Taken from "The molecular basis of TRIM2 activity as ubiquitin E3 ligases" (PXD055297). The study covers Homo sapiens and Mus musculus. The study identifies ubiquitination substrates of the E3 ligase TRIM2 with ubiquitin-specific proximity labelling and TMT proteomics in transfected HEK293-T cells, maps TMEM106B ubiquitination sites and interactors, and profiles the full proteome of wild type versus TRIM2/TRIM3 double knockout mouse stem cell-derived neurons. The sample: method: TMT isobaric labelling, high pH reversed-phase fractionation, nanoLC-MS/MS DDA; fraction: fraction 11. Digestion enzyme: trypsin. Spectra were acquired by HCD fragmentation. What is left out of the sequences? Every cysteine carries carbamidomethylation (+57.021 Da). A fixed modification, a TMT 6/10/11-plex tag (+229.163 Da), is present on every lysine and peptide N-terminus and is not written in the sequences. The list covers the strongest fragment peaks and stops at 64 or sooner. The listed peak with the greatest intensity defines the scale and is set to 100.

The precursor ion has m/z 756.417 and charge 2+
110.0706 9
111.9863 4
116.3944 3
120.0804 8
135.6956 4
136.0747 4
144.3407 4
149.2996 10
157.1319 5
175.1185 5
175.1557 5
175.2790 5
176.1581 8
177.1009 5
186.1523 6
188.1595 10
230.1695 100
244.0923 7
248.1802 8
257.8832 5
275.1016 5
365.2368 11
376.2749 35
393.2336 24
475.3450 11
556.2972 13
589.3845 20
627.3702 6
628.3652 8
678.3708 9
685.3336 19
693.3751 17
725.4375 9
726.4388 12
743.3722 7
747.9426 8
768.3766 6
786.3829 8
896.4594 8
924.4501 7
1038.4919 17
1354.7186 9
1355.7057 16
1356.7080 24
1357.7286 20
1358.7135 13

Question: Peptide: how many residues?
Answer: 8 amino acid residues.

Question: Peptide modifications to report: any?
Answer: Nope.

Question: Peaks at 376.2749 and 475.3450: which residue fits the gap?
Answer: The peaks are 99.0701 apart, matching valine (V) with residue mass 99.0684.

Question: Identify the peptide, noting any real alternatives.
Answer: YYETHNVK
Certainty: secure
Close rivals: n/a

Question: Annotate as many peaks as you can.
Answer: 376.2749 y1 | 475.3450 y2 | 589.3845 y3 | 726.4388 y4 | 393.2336 b1 | 556.2972 b2 | 685.3336 b3 | 786.3829 b4 | 768.3766 b4-18 | 365.2368 a1 | 110.0706 imm(H) | 136.0747 imm(Y) | 230.1695 intact tag

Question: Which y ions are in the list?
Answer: y1, y2, y3 and y4.

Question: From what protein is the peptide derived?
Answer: Nucleolar GTP-binding protein 2 (GNL2, Q13823, Homo sapiens), residues 698 to 705 (other genes whose proteins hold it: 1).